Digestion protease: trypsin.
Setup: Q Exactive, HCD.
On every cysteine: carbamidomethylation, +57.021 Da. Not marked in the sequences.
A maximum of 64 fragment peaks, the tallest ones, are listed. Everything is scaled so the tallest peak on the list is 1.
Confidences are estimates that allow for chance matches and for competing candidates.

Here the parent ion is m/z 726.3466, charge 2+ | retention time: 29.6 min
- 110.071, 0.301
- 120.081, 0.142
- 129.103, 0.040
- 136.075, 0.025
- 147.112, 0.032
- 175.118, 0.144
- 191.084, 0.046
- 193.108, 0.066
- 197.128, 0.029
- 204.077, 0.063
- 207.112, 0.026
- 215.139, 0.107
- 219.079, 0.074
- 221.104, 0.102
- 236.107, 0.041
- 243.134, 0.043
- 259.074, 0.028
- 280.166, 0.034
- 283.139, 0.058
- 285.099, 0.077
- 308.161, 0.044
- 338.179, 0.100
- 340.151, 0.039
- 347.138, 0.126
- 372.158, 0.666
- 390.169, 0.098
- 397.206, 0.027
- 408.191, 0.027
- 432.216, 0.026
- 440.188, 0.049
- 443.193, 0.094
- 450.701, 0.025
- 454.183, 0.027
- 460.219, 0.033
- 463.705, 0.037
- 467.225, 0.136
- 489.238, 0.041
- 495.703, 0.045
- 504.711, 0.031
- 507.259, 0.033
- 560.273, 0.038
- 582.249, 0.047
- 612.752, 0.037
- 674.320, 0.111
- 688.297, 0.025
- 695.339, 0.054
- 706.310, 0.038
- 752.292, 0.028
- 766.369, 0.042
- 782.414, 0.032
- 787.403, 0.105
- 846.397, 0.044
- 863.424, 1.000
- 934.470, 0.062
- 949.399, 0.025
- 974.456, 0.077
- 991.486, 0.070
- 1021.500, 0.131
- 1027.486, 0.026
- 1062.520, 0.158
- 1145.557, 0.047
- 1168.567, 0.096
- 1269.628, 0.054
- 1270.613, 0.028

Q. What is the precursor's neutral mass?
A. 1450.679 Da, the result of (m/z minus 1.00728) times 2.

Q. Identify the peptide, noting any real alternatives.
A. EIM(ox)AQPALDEYR [firm]

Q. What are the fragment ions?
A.
- 175.118: y1
- 338.179: y2
- 467.225: y3
- 582.249: y4
- 695.339: y5
- 766.369: y6
- 863.424: y7
- 432.216: y7++
- 991.486: y8
- 1062.520: y9
- 243.134: b2
- 390.169: b3
- 846.397: y7-NH3
- 974.456: y8-NH3
- 1145.557: y10-CH4SO
- 372.158: b3-H2O
- 397.206: b4-CH4SO
- 443.193: b4-H2O
- 215.139: a2
- 191.084: internal-M(ox)A-CO
- 219.079: internal-M(ox)A
- 347.138: internal-M(ox)AQ
- 460.219: internal-IM(ox)AQ
- 136.075: imm Y

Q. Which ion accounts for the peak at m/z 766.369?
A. m/z 766.369 is assigned as y6, that is, the last 6 residues (ALDEYR), charge 1+.

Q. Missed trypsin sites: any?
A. There are none.

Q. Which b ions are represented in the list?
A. b2 and b3.